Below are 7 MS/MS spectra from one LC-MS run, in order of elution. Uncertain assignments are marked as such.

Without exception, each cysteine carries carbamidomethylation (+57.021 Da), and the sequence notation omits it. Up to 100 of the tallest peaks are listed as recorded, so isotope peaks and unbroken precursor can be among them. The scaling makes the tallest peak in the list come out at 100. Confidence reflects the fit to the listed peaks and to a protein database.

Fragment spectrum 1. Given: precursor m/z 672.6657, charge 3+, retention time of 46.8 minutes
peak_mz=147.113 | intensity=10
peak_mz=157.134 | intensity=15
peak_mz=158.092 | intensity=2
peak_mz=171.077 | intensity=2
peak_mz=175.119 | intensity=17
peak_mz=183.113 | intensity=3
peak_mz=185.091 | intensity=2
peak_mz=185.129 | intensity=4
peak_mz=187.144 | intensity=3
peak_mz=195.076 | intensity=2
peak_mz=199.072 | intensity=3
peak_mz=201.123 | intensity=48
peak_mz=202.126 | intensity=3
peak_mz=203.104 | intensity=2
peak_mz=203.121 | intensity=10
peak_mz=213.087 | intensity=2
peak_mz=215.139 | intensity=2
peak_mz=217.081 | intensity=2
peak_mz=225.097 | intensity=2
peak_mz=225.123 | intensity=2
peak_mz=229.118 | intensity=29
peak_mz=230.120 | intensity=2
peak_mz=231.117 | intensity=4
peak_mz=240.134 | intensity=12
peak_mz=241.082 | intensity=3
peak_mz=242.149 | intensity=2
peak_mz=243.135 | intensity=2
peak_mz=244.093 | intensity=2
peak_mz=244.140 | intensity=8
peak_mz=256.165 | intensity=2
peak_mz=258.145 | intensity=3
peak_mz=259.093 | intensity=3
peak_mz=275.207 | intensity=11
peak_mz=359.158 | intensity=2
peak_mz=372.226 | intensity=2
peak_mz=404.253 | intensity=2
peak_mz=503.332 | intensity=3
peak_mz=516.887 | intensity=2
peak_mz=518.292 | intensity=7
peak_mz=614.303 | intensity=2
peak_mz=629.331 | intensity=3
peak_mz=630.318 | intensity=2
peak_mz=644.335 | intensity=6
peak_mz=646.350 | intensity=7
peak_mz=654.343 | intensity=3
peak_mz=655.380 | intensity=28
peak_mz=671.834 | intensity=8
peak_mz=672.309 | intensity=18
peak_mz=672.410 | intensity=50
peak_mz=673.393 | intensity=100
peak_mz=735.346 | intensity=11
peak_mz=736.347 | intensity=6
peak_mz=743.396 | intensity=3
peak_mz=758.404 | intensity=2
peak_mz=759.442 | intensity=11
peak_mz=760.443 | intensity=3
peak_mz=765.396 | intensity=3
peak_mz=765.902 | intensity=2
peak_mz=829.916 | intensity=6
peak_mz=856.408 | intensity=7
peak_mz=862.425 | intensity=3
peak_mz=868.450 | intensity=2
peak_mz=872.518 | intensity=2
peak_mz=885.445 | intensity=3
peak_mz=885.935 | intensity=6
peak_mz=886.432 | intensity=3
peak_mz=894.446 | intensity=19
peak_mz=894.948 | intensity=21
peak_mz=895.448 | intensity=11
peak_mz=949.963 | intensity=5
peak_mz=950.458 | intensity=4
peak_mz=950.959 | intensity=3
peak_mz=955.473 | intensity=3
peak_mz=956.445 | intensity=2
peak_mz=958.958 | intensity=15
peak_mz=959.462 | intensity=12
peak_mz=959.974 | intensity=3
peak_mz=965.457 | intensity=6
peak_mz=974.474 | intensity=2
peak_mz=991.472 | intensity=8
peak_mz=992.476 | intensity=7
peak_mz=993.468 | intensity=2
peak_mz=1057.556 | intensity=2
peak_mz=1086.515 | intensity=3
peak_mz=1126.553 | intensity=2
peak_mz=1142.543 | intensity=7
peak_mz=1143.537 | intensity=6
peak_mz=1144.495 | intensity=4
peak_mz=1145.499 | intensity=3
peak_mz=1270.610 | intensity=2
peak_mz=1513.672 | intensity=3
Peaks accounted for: 147.113: y1 +K, 275.207: y2 +K, 404.253: y3 +E, 518.292: y4 +N, 646.350: y5 +Q, 759.442: y6 +L, 872.518: y7 +I, 765.396: y12^2+, 829.916: y13^2+ +E, 894.446: y14^2+ +E, 958.958: y15^2+ +E, 229.118: b2 +VE, 1144.495: b9, 629.331: y5-17, 885.445: y14-18^2+, 885.935: y14-17^2+, 949.963: y15-18^2+, 201.123: a2, 240.134: internal-EK-18, 241.082: internal-EE-18, 242.149: internal-QI, 244.093: internal-N(+0.98)Q, 258.145: internal-EK, 259.093: internal-EE, 202.126: a2 isotope, 230.120: b2 isotope, 760.443: y6 isotope, 765.902: y12^2+ isotope, 886.432: y14-17^2+ isotope, 894.948: y14^2+ isotope, 895.448: y14^2+ 2nd isotope, 950.458: y15-18^2+ isotope, 950.959: y15-18^2+ 2nd isotope, 959.462: y15^2+ isotope, 1145.499: b9 isotope
Plausible peptides:
- VEEEEERN(+0.98)QILQNEKK | 0.65
- VEEEEERNQ(+0.98)ILQNEKK | 0.30
The site of the modification is ambiguous.

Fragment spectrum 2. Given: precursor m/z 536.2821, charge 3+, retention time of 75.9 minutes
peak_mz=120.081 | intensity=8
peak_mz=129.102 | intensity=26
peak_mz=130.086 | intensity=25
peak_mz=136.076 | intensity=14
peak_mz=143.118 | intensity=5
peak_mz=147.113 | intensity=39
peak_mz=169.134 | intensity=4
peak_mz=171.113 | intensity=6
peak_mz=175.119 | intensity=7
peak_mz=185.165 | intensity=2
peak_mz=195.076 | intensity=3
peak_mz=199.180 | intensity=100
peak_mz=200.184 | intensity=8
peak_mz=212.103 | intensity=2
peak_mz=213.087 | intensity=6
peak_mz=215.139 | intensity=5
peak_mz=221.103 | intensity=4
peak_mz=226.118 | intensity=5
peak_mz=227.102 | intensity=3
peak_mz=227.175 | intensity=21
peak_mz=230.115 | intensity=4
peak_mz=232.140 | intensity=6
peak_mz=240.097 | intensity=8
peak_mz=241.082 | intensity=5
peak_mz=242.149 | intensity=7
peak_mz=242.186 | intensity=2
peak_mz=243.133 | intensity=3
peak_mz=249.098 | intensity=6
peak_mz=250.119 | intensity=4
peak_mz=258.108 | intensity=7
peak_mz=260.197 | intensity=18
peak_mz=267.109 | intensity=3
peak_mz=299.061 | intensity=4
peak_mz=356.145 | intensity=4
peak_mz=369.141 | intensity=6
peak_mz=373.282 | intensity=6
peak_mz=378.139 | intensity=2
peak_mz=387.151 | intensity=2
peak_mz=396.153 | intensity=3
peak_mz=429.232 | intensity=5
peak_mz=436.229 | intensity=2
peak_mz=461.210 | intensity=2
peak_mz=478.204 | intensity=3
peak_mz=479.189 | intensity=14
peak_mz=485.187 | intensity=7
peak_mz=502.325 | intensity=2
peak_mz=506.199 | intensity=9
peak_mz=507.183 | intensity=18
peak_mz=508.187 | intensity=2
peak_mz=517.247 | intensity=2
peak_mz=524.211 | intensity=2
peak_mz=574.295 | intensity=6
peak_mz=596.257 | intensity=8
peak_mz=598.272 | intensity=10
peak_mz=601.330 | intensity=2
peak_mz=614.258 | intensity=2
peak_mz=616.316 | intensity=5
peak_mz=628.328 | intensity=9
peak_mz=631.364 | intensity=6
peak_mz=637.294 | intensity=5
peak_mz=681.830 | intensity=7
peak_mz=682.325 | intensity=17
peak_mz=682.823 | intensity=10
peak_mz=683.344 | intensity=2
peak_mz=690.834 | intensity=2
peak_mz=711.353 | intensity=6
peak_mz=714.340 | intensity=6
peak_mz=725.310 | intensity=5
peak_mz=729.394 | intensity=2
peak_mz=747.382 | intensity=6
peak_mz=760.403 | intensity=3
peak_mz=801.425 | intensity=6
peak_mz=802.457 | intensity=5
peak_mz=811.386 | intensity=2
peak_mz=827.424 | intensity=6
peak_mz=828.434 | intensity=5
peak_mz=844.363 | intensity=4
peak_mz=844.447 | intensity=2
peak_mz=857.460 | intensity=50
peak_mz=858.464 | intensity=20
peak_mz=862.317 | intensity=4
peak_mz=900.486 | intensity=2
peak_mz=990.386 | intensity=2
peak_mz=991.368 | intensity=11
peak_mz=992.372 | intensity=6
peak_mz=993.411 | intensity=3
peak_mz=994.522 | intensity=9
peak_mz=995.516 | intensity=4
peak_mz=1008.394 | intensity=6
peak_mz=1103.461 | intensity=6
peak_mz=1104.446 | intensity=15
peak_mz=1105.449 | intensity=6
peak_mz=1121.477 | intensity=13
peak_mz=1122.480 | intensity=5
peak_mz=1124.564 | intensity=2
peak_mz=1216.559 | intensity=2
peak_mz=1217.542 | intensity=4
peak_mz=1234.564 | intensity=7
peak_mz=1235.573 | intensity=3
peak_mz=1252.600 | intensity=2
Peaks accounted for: 147.113: y1 +K, 260.197: y2 +I, 373.282: y3 +L, 502.325: y4 +E, 631.364: y5 +E, 760.403: y6 +E, 857.460: y7 +P, 429.232: y7^2+, 994.522: y8 +H, 1252.600: y10 +EQ(+0.98), 690.834: y11^2+ +Q, 747.382: y12^2+ +I, 227.175: b2 +LI, 1234.564: b10, 129.102: y1-18, 130.086: y1-17, 242.186: y2-18, 681.830: y11-18^2+, 682.325: y11-17^2+, 1216.559: b10-18, 1217.542: b10-17, 199.180: a2, 215.139: internal-EL-28, 227.102: internal-PE, 230.115: internal-QE-28, 240.097: internal-QE-18, 242.149: internal-IQ, 243.133: internal-EL, 258.108: internal-QE, 267.109: internal-Q(+0.98)H, 356.145: internal-PEE, 369.141: internal-QEQ(+0.98)-18, 378.139: internal-EQ(+0.98)H-18, 387.151: internal-QEQ(+0.98), 396.153: internal-EQ(+0.98)H, 485.187: internal-PEEE, 524.211: internal-QEQ(+0.98)H, 598.272: internal-PEEEL, 711.353: internal-PEEELI, 200.184: a2 isotope, 682.823: y11-17^2+ isotope, 858.464: y7 isotope, 1235.573: b10 isotope
Plausible peptides:
- LIQEQ(+0.98)HPEEELIK | 0.85
- LIQ(+0.98)EQHPEEELIK | 0.10
The site of the modification is ambiguous.
PTMs: deamidation on Q5
Mass error: -0.3 ppm
Bond coverage: 11 of 12
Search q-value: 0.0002

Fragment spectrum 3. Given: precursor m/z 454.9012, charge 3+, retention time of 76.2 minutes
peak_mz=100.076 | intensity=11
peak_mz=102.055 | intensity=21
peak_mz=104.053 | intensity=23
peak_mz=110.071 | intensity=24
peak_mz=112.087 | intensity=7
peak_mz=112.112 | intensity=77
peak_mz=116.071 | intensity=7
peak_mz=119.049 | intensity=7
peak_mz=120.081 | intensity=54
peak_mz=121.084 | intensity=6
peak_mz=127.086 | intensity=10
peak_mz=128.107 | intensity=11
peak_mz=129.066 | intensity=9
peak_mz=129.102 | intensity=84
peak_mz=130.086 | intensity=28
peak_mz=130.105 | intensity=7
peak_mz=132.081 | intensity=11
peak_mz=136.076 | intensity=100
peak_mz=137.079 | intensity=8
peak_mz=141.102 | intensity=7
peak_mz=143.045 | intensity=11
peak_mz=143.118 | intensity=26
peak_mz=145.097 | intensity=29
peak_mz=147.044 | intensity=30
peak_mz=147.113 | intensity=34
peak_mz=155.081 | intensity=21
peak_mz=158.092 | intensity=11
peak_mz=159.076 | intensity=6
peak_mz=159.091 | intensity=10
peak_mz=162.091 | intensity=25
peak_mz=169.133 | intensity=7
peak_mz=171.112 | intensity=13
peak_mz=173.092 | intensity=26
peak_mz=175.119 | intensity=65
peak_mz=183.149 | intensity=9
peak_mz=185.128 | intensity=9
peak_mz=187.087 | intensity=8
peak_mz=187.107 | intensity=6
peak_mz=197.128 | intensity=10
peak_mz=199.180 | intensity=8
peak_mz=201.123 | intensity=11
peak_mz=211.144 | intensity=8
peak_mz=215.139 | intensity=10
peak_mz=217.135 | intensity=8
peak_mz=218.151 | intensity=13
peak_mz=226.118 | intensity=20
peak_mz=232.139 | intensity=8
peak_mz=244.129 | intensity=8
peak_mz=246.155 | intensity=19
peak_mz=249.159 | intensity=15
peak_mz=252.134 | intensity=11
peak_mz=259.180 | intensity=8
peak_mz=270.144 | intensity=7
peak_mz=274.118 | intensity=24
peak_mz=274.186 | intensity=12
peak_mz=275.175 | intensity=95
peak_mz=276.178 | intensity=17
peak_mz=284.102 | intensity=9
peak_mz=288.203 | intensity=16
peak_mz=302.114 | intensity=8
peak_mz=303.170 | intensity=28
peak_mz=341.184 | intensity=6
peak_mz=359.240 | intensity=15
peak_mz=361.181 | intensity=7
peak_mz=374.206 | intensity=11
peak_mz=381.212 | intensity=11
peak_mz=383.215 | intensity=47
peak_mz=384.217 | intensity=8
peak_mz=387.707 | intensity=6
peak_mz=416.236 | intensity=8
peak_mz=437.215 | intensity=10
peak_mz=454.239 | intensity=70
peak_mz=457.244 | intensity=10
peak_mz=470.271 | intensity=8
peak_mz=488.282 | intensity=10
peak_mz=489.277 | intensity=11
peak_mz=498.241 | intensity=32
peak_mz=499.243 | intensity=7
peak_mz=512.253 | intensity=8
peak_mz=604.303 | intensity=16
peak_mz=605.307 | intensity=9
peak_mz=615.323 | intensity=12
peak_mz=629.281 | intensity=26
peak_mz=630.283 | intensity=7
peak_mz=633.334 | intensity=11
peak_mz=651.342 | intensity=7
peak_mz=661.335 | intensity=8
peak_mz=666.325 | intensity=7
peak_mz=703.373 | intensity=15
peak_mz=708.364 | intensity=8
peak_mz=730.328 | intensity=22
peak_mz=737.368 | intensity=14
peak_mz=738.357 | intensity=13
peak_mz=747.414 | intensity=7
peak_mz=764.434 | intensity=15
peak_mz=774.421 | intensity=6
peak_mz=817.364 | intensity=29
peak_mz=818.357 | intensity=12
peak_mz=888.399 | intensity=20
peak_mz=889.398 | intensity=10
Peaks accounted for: 175.119: y1 +R, 232.139: y2 +G, 361.181: y3 +E, 489.277: y4 +K, 604.303: y5 +D, 703.373: y6 +V, 416.236: y7^2+ +K, 302.114: b2 +DW, 158.092: y1-17, 284.102: b2-18, 274.118: a2, 102.055: immonium E, 112.087: immonium R-17, 159.091: immonium W, 605.307: y5 isotope
Plausible peptides:
- DWLDKVDKEGR selected as M+2 | 0.90
PTMs: none
Bond coverage: 8 of 10
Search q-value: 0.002

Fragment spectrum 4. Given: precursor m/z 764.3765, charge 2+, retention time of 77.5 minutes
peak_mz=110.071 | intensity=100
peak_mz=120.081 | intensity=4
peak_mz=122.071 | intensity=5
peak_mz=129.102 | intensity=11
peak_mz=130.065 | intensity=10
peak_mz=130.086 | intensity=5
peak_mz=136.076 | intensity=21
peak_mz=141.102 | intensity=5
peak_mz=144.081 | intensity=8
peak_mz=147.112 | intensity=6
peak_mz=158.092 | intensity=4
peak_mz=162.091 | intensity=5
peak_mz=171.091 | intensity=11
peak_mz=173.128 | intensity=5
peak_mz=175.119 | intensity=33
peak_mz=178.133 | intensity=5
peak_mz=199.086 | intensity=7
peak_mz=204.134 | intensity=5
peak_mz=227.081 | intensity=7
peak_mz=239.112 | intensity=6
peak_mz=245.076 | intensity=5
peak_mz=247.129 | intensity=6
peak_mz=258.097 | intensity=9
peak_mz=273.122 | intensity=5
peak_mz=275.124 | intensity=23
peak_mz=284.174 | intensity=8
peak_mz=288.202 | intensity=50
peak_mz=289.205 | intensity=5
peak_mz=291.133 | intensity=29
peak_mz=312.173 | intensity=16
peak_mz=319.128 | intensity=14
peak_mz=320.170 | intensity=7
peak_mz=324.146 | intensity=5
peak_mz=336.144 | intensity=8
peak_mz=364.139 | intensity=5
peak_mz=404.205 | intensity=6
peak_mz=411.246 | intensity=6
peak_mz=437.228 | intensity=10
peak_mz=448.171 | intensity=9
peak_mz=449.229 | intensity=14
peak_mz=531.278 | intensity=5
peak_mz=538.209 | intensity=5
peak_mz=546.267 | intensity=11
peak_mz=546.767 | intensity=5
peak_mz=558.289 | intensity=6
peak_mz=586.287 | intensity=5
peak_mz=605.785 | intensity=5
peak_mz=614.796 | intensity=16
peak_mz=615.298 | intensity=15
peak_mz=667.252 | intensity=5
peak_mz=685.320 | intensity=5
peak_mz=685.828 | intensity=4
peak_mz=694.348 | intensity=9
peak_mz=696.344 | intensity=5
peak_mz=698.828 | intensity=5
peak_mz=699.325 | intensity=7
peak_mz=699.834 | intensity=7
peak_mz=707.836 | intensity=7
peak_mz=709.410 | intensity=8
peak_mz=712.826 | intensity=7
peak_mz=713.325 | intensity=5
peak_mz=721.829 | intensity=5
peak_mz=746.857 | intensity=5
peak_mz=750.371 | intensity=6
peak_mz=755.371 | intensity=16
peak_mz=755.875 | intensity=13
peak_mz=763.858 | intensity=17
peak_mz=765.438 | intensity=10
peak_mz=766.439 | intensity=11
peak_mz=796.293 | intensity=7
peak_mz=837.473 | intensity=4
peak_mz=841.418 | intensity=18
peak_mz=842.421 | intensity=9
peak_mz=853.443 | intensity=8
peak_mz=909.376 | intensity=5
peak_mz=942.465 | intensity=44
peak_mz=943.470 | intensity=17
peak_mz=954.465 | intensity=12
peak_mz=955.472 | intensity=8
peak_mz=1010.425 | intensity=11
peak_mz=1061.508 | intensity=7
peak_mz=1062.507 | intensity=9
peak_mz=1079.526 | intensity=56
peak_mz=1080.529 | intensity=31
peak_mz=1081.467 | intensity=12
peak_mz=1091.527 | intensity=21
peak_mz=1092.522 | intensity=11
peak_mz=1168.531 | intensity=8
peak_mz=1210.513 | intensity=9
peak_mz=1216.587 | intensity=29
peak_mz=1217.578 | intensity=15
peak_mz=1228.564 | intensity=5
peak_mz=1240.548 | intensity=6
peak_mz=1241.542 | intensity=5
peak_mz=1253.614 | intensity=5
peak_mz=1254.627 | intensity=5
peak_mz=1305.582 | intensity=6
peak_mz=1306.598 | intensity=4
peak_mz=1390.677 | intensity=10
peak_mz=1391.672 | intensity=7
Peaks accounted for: -
Plausible peptides: none found

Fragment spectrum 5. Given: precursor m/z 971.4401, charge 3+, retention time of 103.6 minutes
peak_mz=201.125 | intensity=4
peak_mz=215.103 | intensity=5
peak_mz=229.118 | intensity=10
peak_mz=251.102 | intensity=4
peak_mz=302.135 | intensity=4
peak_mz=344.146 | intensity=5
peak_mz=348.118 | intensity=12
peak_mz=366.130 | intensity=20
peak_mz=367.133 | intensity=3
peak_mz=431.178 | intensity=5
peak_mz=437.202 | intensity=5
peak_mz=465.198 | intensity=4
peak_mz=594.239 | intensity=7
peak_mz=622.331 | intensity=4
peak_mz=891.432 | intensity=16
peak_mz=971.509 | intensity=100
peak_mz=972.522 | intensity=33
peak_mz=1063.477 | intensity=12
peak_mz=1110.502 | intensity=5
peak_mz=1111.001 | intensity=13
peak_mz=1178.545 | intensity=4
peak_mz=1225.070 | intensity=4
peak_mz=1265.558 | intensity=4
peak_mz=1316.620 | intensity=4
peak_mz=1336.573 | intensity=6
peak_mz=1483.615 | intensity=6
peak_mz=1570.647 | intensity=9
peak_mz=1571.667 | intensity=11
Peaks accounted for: 891.432: y8, 1063.477: y10 +GD, 1265.558: y12 +SD, 1336.573: y13 +A, 1110.502: y22^2+, 251.102: b2 +YS, 366.130: b3 +D, 465.198: b4 +V, 594.239: b5 +E, 348.118: b3-18, 437.202: a4, 201.125: internal-VT, 215.103: internal-DV, 229.118: internal-VE, 302.135: internal-SDV, 344.146: internal-DVE, 431.178: internal-SDVE, 367.133: b3 isotope, 1111.001: y22^2+ isotope
Plausible peptides:
- YSDVEVPASVTGHSFASDGDSGTCSPLR(+14.02) | 0.35

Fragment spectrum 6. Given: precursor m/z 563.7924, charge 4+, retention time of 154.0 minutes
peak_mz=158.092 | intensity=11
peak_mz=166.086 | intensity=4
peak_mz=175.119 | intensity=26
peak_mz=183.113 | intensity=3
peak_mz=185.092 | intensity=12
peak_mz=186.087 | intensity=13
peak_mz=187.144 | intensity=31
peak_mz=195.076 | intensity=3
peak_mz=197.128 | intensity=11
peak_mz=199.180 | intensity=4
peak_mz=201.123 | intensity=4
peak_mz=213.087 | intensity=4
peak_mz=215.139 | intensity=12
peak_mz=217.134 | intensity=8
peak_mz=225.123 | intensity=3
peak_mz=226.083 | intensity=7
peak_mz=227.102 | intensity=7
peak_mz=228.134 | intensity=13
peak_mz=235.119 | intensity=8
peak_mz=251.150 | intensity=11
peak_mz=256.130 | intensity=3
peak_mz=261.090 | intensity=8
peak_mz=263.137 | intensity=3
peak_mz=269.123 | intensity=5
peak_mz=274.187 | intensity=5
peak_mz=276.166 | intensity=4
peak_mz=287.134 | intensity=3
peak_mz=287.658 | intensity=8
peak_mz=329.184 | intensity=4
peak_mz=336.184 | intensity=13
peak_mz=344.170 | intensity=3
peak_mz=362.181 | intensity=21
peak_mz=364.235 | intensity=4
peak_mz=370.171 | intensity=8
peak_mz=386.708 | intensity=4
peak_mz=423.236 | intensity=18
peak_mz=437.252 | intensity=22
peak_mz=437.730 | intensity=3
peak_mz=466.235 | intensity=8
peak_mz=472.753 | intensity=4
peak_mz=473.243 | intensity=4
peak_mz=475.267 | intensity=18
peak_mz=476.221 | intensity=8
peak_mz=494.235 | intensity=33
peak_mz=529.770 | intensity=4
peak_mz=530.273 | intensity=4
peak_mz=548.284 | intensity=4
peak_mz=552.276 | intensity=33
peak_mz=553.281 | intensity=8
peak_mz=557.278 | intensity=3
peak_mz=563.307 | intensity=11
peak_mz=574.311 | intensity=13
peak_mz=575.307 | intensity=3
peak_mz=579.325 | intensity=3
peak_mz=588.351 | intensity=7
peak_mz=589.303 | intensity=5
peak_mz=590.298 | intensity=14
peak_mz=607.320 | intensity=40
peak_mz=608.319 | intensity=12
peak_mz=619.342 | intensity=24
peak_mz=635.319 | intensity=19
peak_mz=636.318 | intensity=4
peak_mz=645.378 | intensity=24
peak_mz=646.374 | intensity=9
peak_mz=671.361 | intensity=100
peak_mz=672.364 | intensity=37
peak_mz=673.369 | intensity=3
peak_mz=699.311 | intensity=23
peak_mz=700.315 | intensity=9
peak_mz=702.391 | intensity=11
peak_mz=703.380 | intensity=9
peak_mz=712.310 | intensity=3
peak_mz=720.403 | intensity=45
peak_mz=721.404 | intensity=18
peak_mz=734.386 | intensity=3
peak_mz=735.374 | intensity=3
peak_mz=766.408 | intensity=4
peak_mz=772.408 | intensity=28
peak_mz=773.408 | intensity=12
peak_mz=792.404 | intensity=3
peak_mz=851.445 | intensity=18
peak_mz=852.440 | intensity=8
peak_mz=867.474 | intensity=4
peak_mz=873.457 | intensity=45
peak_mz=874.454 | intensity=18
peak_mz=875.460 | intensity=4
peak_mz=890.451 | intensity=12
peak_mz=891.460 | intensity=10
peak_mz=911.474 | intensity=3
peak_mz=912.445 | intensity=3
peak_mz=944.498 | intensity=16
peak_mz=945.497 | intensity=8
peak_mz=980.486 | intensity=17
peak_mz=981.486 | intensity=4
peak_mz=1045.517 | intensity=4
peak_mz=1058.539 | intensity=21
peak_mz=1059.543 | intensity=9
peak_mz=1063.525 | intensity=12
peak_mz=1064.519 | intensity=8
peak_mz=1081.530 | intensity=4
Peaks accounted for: 175.119: y1 +R, 274.187: y2 +V, 437.252: y3 +Y, 574.311: y4 +H, 287.658: y4^2+, 671.361: y5 +P, 336.184: y5^2+, 772.408: y6 +T, 386.708: y6^2+, 873.457: y7 +T, 944.498: y8 +A, 472.753: y8^2+, 1058.539: y9 +N, 529.770: y9^2+, 494.235: b4, 607.320: b5 +L, 720.403: b6 +L, 851.445: b7 +M, 980.486: b8 +E, 1081.530: b9 +T, 158.092: y1-17, 557.278: y4-17, 226.083: b2-18, 476.221: b4-18, 589.303: b5-18, 590.298: b5-17, 702.391: b6-18, 703.380: b6-17, 1063.525: b9-18, 329.184: a3, 579.325: a5, 183.113: internal-SL-18, 186.087: internal-NA, 187.144: internal-TL-28, 197.128: internal-TL-18, 201.123: internal-SL, 215.139: internal-TL, 228.134: internal-LN, 235.119: internal-PH, 251.150: internal-LH, 261.090: internal-ME, 263.137: internal-YV, 269.123: internal-NAT-18, 287.134: internal-NAT, 364.235: internal-LHL, 530.273: y9^2+ isotope, 608.319: b5 isotope, 672.364: y5 isotope, 673.369: y5 2nd isotope, 721.404: b6 isotope, 773.408: y6 isotope, 874.454: y7 isotope, 875.460: y7 2nd isotope, 945.497: y8 isotope, 981.486: b8 isotope, 1059.543: y9 isotope, 1064.519: b9-18 isotope
Plausible peptides:
- (+42.01)-NSLHLLMETLNATTPHYVR | 0.85
PTMs: acetylation on the N-terminus
Mass error: -0.6 ppm
Bond coverage: 15 of 18
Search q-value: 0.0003

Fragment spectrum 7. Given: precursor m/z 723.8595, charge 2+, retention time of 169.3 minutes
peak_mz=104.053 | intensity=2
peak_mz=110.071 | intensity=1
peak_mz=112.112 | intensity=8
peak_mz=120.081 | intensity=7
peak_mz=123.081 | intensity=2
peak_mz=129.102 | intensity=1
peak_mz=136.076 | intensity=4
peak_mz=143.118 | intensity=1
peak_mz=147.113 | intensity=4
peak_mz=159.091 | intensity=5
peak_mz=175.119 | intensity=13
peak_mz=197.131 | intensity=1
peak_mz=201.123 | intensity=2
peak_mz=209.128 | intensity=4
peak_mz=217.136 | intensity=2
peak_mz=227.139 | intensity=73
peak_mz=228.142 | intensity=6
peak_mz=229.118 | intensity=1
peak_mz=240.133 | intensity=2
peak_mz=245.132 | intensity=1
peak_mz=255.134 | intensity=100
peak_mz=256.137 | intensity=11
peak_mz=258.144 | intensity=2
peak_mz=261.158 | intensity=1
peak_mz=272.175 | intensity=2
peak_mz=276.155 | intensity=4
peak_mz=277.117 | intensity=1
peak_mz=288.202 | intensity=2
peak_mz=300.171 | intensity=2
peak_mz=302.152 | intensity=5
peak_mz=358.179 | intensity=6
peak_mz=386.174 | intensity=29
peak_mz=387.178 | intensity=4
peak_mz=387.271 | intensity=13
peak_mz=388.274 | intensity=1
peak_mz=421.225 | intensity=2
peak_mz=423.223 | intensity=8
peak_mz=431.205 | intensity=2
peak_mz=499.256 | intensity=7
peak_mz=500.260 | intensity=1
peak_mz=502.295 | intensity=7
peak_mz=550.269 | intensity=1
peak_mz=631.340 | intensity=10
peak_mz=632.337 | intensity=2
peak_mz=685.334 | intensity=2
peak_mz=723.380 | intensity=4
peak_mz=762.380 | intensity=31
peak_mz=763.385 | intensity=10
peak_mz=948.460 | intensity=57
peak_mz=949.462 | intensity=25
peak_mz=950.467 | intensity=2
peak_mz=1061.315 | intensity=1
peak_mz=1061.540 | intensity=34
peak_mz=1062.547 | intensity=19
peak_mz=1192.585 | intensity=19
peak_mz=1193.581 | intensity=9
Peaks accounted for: 175.119: y1 +R, 288.202: y2 +I, 387.271: y3 +V, 502.295: y4 +D, 631.340: y5 +E, 762.380: y6 +M, 948.460: y7 +W, 1061.540: y8 +L, 1192.585: y9 +M, 255.134: b2 +(+26.02)-DL, 386.174: b3 +M, 499.256: b4 +L, 685.334: b5 +W, 227.139: a2, 358.179: a3, 217.136: internal-LM-28, 245.132: internal-LM, 272.175: internal-LW-28, 300.171: internal-LW, 104.053: immonium M, 159.091: immonium W, 228.142: a2 isotope, 256.137: b2 isotope, 387.178: b3 isotope, 388.274: y3 isotope, 500.260: b4 isotope, 632.337: y5 isotope, 763.385: y6 isotope, 949.462: y7 isotope, 950.467: y7 2nd isotope, 1062.547: y8 isotope, 1193.581: y9 isotope
Plausible peptides:
- (+26.02)-DLMLWMEDVIR | 0.85
PTMs: an acetaldehyde adduct on the N-terminus
Mass error: -0.2 ppm
Bond coverage: 9 of 10
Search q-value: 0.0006

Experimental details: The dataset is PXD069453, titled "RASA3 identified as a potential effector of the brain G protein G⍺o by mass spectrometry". Organism of origin: Mus musculus. The sample: material: whole brain lysate immunoprecipitate; treatment: anti-Gαo IP, GTPγS; dose: 100 µM nucleotide; extract: gel plug in-gel tryptic digest. The peptides result from digestion with trypsin. Instrument | Q Exactive Plus.